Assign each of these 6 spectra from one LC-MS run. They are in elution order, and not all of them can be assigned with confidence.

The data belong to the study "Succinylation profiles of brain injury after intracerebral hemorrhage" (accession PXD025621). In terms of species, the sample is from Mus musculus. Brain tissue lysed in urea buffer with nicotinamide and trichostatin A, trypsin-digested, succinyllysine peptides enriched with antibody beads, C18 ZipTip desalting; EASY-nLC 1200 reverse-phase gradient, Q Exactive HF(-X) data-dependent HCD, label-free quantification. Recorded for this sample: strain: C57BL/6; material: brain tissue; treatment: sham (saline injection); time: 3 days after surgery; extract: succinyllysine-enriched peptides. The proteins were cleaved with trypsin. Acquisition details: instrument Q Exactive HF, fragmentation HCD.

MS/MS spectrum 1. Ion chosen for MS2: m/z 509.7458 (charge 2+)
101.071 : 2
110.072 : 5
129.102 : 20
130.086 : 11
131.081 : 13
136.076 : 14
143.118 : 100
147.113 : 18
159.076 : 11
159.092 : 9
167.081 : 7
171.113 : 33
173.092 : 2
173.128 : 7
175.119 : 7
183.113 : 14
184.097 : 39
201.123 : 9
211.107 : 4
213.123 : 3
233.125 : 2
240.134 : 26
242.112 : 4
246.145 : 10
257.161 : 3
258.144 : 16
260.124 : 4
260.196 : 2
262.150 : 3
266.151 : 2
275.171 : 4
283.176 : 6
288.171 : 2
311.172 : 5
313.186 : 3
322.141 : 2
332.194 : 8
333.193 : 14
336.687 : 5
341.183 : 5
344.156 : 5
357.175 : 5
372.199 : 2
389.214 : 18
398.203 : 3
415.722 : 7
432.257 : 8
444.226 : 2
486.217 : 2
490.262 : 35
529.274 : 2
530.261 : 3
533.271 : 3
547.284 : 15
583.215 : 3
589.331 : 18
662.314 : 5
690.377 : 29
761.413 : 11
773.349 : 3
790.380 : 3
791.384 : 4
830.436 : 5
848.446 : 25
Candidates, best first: {"K[+100.0160]QEAEWK": "probable"}
Formula: C45H67N11O16; Precursor mass error: +0.3 ppm; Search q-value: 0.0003
Peak annotations:
101.071 : 2 [immonium Q]
110.072 : 5 [n/a]
129.102 : 20 [y1-H2O]
130.086 : 11 [y1-NH3]
131.081 : 13 [n/a]
136.076 : 14 [n/a]
143.118 : 100 [n/a]
147.113 : 18 [y1]
159.076 : 11 [n/a]
159.092 : 9 [immonium W]
167.081 : 7 [n/a]
171.113 : 33 [n/a]
173.092 : 2 [n/a]
173.128 : 7 [n/a]
175.119 : 7 [n/a]
183.113 : 14 [n/a]
184.097 : 39 [n/a]
201.123 : 9 [a1]
211.107 : 4 [n/a]
213.123 : 3 [n/a]
233.125 : 2 [n/a]
240.134 : 26 [n/a]
242.112 : 4 [n/a]
246.145 : 10 [n/a]
257.161 : 3 [n/a]
258.144 : 16 [n/a]
260.124 : 4 [n/a]
260.196 : 2 [n/a]
262.150 : 3 [n/a]
266.151 : 2 [n/a]
275.171 : 4 [n/a]
283.176 : 6 [n/a]
288.171 : 2 [n/a]
311.172 : 5 [n/a]
313.186 : 3 [n/a]
322.141 : 2 [n/a]
332.194 : 8 [n/a]
333.193 : 14 [y2]
336.687 : 5 [n/a]
341.183 : 5 [n/a]
344.156 : 5 [n/a]
357.175 : 5 [b2]
372.199 : 2 [n/a]
389.214 : 18 [n/a]
398.203 : 3 [n/a]
415.722 : 7 [n/a]
432.257 : 8 [n/a]
444.226 : 2 [y3-H2O]
486.217 : 2 [b3]
490.262 : 35 [n/a]
529.274 : 2 [n/a]
530.261 : 3 [n/a]
533.271 : 3 [y4]
547.284 : 15 [n/a]
583.215 : 3 [n/a]
589.331 : 18 [n/a]
662.314 : 5 [y5]
690.377 : 29 [n/a]
761.413 : 11 [n/a]
773.349 : 3 [y6-NH3]
790.380 : 3 [y6]
791.384 : 4 [n/a]
830.436 : 5 [n/a]
848.446 : 25 [n/a]
Probable co-eluting peptide: GLSATVTGGQK/2 at m/z 509.78, with b2 171.113, b3 258.144, y2 275.171, y3 332.194, y4 389.214, y5 490.262, y6 589.331, y7 690.377, y8 761.413, y9 848.446

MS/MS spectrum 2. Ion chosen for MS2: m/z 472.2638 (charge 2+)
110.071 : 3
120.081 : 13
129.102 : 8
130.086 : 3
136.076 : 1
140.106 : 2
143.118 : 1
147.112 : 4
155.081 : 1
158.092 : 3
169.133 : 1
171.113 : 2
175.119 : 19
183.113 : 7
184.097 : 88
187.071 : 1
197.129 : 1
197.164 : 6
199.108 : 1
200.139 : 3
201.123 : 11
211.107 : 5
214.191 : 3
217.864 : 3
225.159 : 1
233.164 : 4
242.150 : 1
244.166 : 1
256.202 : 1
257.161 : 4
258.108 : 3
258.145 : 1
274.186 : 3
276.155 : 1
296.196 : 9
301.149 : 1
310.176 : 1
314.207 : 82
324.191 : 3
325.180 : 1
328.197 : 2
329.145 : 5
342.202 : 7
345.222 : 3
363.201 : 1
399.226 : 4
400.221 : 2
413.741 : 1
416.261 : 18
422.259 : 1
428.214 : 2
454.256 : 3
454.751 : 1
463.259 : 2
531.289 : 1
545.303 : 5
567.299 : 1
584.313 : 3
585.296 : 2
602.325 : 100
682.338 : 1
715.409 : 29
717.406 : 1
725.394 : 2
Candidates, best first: {"K[+100.0160]LGEAAVR": "confident"}
Formula: C40H70N12O14; Precursor mass error: -0.4 ppm; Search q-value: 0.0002
Peak annotations:
110.071 : 3 [n/a]
120.081 : 13 [n/a]
129.102 : 8 [n/a]
130.086 : 3 [n/a]
136.076 : 1 [n/a]
140.106 : 2 [n/a]
143.118 : 1 [internal LG-CO]
147.112 : 4 [n/a]
155.081 : 1 [n/a]
158.092 : 3 [y1-NH3]
169.133 : 1 [n/a]
171.113 : 2 [internal LG]
175.119 : 19 [y1]
183.113 : 7 [n/a]
184.097 : 88 [n/a]
187.071 : 1 [internal GE]
197.129 : 1 [n/a]
197.164 : 6 [n/a]
199.108 : 1 [n/a]
200.139 : 3 [n/a]
201.123 : 11 [a1]
211.107 : 5 [n/a]
214.191 : 3 [n/a]
217.864 : 3 [n/a]
225.159 : 1 [n/a]
233.164 : 4 [n/a]
242.150 : 1 [internal AAV]
244.166 : 1 [n/a]
256.202 : 1 [n/a]
257.161 : 4 [y2-NH3]
258.108 : 3 [internal GEA]
258.145 : 1 [n/a]
274.186 : 3 [y2]
276.155 : 1 [n/a]
296.196 : 9 [n/a]
301.149 : 1 [n/a]
310.176 : 1 [n/a]
314.207 : 82 [a2]
324.191 : 3 [b2-H2O]
325.180 : 1 [n/a]
328.197 : 2 [y3-NH3]
329.145 : 5 [internal GEAA]
342.202 : 7 [b2]
345.222 : 3 [y3]
363.201 : 1 [n/a]
399.226 : 4 [b3]
400.221 : 2 [n/a]
413.741 : 1 [n/a]
416.261 : 18 [y4]
422.259 : 1 [n/a]
428.214 : 2 [n/a]
454.256 : 3 [n/a]
454.751 : 1 [n/a]
463.259 : 2 [precursor-H2O^2+]
531.289 : 1 [n/a]
545.303 : 5 [y5]
567.299 : 1 [n/a]
584.313 : 3 [y6-H2O]
585.296 : 2 [y6-NH3]
602.325 : 100 [y6]
682.338 : 1 [n/a]
715.409 : 29 [y7]
717.406 : 1 [n/a]
725.394 : 2 [n/a]

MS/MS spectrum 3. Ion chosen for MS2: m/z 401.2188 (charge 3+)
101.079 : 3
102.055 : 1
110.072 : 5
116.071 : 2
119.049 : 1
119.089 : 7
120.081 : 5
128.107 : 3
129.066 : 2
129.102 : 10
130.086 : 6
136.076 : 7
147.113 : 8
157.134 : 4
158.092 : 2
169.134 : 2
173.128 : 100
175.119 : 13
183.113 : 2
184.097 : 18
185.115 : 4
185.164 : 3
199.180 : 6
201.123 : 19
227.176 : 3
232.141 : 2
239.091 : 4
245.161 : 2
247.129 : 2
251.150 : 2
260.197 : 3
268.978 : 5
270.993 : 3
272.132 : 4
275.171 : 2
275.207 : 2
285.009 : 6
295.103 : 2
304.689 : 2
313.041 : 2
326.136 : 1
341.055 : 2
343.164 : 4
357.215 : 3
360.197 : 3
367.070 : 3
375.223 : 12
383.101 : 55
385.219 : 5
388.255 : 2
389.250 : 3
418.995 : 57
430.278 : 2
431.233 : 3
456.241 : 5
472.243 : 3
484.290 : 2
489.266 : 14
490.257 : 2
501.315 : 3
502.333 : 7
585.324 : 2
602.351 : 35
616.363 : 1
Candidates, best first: {"RDLVK[+100.0160]DDIK": "probable"}
Formula: C51H88N14O19; Precursor mass error: -0.4 ppm; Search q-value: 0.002
Peak annotations:
101.079 : 3 [n/a]
102.055 : 1 [n/a]
110.072 : 5 [n/a]
116.071 : 2 [n/a]
119.049 : 1 [n/a]
119.089 : 7 [n/a]
120.081 : 5 [n/a]
128.107 : 3 [n/a]
129.066 : 2 [n/a]
129.102 : 10 [y1-H2O]
130.086 : 6 [y1-NH3]
136.076 : 7 [n/a]
147.113 : 8 [y1]
157.134 : 4 [n/a]
158.092 : 2 [n/a]
169.134 : 2 [n/a]
173.128 : 100 [n/a]
175.119 : 13 [n/a]
183.113 : 2 [n/a]
184.097 : 18 [n/a]
185.115 : 4 [n/a]
185.164 : 3 [n/a]
199.180 : 6 [n/a]
201.123 : 19 [n/a]
227.176 : 3 [n/a]
232.141 : 2 [n/a]
239.091 : 4 [n/a]
245.161 : 2 [n/a]
247.129 : 2 [n/a]
251.150 : 2 [n/a]
260.197 : 3 [y2]
268.978 : 5 [n/a]
270.993 : 3 [n/a]
272.132 : 4 [b2]
275.171 : 2 [n/a]
275.207 : 2 [n/a]
285.009 : 6 [n/a]
295.103 : 2 [n/a]
304.689 : 2 [n/a]
313.041 : 2 [n/a]
326.136 : 1 [n/a]
341.055 : 2 [n/a]
343.164 : 4 [n/a]
357.215 : 3 [y3-H2O]
360.197 : 3 [n/a]
367.070 : 3 [n/a]
375.223 : 12 [y3]
383.101 : 55 [n/a]
385.219 : 5 [b3]
388.255 : 2 [n/a]
389.250 : 3 [n/a]
418.995 : 57 [n/a]
430.278 : 2 [n/a]
431.233 : 3 [n/a]
456.241 : 5 [n/a]
472.243 : 3 [y4-H2O]
484.290 : 2 [b4]
489.266 : 14 [n/a]
490.257 : 2 [y4]
501.315 : 3 [n/a]
502.333 : 7 [n/a]
585.324 : 2 [n/a]
602.351 : 35 [n/a]
616.363 : 1 [n/a]

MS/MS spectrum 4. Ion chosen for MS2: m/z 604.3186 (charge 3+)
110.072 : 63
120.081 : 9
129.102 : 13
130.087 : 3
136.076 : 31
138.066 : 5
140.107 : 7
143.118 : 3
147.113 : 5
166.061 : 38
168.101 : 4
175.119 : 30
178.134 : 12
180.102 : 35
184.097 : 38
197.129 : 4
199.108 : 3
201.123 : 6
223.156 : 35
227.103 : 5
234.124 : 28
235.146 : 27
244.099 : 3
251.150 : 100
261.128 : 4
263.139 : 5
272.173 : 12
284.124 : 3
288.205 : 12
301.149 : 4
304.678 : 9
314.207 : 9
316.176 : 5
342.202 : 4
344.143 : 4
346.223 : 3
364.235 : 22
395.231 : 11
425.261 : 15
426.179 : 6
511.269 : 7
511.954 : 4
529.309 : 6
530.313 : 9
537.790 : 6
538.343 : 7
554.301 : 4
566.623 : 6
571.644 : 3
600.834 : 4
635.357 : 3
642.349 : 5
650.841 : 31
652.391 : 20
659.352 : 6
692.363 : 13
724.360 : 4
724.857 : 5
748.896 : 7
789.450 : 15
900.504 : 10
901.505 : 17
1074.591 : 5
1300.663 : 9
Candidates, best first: {"LHLM[+15.9949]PEGK[+100.0160]HNLHLR": "confident"}
Formula: C79H127N25O22S; Precursor mass error: +1.7 ppm; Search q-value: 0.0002
Peak annotations:
110.072 : 63 [immonium H]
120.081 : 9 [n/a]
129.102 : 13 [n/a]
130.087 : 3 [n/a]
136.076 : 31 [n/a]
138.066 : 5 [n/a]
140.107 : 7 [n/a]
143.118 : 3 [n/a]
147.113 : 5 [n/a]
166.061 : 38 [n/a]
168.101 : 4 [n/a]
175.119 : 30 [y1]
178.134 : 12 [n/a]
180.102 : 35 [n/a]
184.097 : 38 [n/a]
197.129 : 4 [n/a]
199.108 : 3 [internal PE-CO]
201.123 : 6 [n/a]
223.156 : 35 [a2]
227.103 : 5 [internal PE]
234.124 : 28 [n/a]
235.146 : 27 [n/a]
244.099 : 3 [n/a]
251.150 : 100 [b2]
261.128 : 4 [internal LM[+15.9949]]
263.139 : 5 [n/a]
272.173 : 12 [n/a]
284.124 : 3 [internal PEG]
288.205 : 12 [y2]
301.149 : 4 [n/a]
304.678 : 9 [n/a]
314.207 : 9 [n/a]
316.176 : 5 [n/a]
342.202 : 4 [n/a]
344.143 : 4 [n/a]
346.223 : 3 [b3-H2O]
364.235 : 22 [b3]
395.231 : 11 [y6^2+]
425.261 : 15 [y3]
426.179 : 6 [n/a]
511.269 : 7 [b4]
511.954 : 4 [n/a]
529.309 : 6 [n/a]
530.313 : 9 [n/a]
537.790 : 6 [y8^2+]
538.343 : 7 [y4]
554.301 : 4 [n/a]
566.623 : 6 [y13^3+]
571.644 : 3 [n/a]
600.834 : 4 [n/a]
635.357 : 3 [y5-NH3]
642.349 : 5 [n/a]
650.841 : 31 [y10^2+]
652.391 : 20 [y5]
659.352 : 6 [n/a]
692.363 : 13 [y11-CH4SO^2+]
724.360 : 4 [y11^2+]
724.857 : 5 [y11^2+ iso1]
748.896 : 7 [n/a]
789.450 : 15 [y6]
900.504 : 10 [n/a]
901.505 : 17 [n/a]
1074.591 : 5 [y8]
1300.663 : 9 [y10]

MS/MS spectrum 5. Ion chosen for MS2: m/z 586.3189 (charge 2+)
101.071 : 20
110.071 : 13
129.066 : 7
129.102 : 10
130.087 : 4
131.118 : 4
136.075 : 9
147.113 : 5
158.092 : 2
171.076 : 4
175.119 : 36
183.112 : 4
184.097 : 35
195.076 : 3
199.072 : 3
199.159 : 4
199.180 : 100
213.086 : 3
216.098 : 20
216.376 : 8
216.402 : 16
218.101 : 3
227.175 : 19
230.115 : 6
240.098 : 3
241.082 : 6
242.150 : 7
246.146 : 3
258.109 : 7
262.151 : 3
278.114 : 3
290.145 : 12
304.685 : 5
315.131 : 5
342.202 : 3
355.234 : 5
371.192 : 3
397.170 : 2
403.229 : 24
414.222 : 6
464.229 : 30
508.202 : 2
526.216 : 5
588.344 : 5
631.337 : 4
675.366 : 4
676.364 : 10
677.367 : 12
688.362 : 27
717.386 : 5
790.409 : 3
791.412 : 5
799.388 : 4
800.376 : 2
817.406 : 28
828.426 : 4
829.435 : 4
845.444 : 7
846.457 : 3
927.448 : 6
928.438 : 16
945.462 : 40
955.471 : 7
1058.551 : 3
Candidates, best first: {"LIQEGK[+100.0160]LDR": "confident"}
Formula: C50H86N14O18; Precursor mass error: -1.0 ppm; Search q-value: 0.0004
Peak annotations:
101.071 : 20 [immonium Q]
110.071 : 13 [n/a]
129.066 : 7 [n/a]
129.102 : 10 [n/a]
130.087 : 4 [n/a]
131.118 : 4 [n/a]
136.075 : 9 [n/a]
147.113 : 5 [n/a]
158.092 : 2 [y1-NH3]
171.076 : 4 [n/a]
175.119 : 36 [y1]
183.112 : 4 [n/a]
184.097 : 35 [n/a]
195.076 : 3 [n/a]
199.072 : 3 [n/a]
199.159 : 4 [n/a]
199.180 : 100 [a2]
213.086 : 3 [n/a]
216.098 : 20 [n/a]
216.376 : 8 [n/a]
216.402 : 16 [n/a]
218.101 : 3 [n/a]
227.175 : 19 [b2]
230.115 : 6 [internal QE-CO]
240.098 : 3 [internal QE-H2O]
241.082 : 6 [n/a]
242.150 : 7 [internal IQ]
246.146 : 3 [n/a]
258.109 : 7 [internal QE]
262.151 : 3 [n/a]
278.114 : 3 [n/a]
290.145 : 12 [y2]
304.685 : 5 [n/a]
315.131 : 5 [internal QEG]
342.202 : 3 [internal K[+100.0160]L]
355.234 : 5 [b3]
371.192 : 3 [internal IQE]
397.170 : 2 [n/a]
403.229 : 24 [y3]
414.222 : 6 [n/a]
464.229 : 30 [y7-H2O^2+]
508.202 : 2 [n/a]
526.216 : 5 [n/a]
588.344 : 5 [n/a]
631.337 : 4 [y4]
675.366 : 4 [n/a]
676.364 : 10 [n/a]
677.367 : 12 [n/a]
688.362 : 27 [y5]
717.386 : 5 [n/a]
790.409 : 3 [n/a]
791.412 : 5 [n/a]
799.388 : 4 [y6-H2O]
800.376 : 2 [y6-NH3]
817.406 : 28 [y6]
828.426 : 4 [n/a]
829.435 : 4 [n/a]
845.444 : 7 [n/a]
846.457 : 3 [n/a]
927.448 : 6 [y7-H2O]
928.438 : 16 [y7-NH3]
945.462 : 40 [y7]
955.471 : 7 [n/a]
1058.551 : 3 [y8]

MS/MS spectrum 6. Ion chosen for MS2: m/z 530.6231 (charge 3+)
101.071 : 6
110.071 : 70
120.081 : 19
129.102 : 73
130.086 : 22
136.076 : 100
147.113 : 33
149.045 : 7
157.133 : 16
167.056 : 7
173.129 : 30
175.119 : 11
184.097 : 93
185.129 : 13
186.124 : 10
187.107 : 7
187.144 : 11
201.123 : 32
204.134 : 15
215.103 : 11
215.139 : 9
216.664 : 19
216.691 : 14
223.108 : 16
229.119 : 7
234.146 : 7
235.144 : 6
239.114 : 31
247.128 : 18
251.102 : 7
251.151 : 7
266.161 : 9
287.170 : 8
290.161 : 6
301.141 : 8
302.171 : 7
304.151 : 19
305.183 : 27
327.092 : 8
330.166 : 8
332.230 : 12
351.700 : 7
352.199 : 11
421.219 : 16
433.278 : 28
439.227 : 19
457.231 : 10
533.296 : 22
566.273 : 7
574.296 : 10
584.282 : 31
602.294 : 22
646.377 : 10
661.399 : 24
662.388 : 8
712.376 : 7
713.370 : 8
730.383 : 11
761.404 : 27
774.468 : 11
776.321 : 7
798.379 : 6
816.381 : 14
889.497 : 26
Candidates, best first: unassigned